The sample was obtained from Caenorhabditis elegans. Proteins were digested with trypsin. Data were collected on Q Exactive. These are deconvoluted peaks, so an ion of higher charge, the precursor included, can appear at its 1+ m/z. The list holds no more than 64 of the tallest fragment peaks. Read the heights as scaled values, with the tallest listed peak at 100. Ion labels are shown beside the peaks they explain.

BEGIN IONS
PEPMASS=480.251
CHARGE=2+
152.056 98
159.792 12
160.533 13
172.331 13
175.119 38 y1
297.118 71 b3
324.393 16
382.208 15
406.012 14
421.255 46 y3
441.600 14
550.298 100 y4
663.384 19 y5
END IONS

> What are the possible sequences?
[Gln->pyro-Glu]-QANIEFVR (99%)

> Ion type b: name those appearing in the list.
b3.